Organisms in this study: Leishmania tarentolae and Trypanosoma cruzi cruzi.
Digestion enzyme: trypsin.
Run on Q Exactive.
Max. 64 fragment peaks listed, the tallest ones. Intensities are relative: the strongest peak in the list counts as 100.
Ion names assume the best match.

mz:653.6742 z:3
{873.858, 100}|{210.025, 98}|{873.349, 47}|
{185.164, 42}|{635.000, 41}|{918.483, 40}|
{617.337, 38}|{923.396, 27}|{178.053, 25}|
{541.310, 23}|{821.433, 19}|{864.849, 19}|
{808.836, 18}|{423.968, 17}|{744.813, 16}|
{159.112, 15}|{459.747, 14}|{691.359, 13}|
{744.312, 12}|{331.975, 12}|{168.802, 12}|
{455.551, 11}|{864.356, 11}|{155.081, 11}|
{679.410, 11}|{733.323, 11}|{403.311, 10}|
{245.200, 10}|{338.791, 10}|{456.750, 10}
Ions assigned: b8^2 at 456.750, y8^2 at 459.747, b5 at 541.310, y5 at 617.337, y7 at 821.433, y8 at 918.483
Match: VRVADKQDEPGFPTPFR
Match confidence: 90%
Chemical formula: C88H135N25O26 | Mass error: -0.1 ppm | Matched intensity: 19% | Bond coverage: 5 of 16 | Neutral mass: 1958.001 Da | Order not shown by the fragments: V1-D5, K6-D8, G11-F12, P13-R17